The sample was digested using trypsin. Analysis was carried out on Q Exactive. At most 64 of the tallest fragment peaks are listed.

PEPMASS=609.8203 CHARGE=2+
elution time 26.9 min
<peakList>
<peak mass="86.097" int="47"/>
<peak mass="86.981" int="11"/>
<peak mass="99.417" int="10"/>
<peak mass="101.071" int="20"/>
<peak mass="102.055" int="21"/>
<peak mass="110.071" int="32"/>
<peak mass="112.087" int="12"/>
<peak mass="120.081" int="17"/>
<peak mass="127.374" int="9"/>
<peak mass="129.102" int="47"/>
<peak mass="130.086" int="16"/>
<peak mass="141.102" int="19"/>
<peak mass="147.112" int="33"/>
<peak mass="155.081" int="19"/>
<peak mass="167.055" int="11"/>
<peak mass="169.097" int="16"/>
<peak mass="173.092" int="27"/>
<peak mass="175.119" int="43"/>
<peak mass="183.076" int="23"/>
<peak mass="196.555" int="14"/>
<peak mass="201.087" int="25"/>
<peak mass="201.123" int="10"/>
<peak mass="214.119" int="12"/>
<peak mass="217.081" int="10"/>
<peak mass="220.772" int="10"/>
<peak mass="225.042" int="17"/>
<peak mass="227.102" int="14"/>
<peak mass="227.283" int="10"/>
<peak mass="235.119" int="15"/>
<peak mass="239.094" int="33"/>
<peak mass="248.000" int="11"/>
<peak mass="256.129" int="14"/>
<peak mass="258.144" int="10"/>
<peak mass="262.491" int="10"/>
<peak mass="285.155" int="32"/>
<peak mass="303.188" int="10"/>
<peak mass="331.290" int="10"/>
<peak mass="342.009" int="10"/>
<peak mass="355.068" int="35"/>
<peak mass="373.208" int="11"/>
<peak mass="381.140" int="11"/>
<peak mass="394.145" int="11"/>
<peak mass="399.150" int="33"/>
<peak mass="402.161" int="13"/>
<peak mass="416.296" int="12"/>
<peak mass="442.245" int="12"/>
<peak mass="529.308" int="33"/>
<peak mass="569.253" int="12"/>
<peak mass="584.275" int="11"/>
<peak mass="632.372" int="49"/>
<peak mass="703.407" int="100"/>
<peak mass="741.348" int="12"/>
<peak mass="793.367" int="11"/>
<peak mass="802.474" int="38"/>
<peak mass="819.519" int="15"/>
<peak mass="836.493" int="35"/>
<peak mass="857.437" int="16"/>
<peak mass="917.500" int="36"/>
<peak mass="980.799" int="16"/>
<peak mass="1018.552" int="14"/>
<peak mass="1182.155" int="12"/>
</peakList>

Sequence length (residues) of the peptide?
11 amino acid residues.

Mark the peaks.
175.119 -> y1 | 416.296 -> y3 | 632.372 -> y5 | 703.407 -> y6 | 802.474 -> y7 | 917.500 -> y8 | 1018.552 -> y9 | 201.087 -> b2 | 183.076 -> b2-18 | 399.150 -> b4-18 | 569.253 -> b6-18 | 102.055 -> a1 | 173.092 -> a2 | 258.144 -> int(VAS) | 86.097 -> imm(L/I) | 112.087 -> imm(R-17)

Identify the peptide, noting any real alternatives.
EATDVASEIKR (confident, 99%)

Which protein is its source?
Nucleolar protein 56 (NOP56, A0A671U415), residues 428 to 438.

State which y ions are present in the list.
y1, y3, y5, y6, y7, y8 and y9.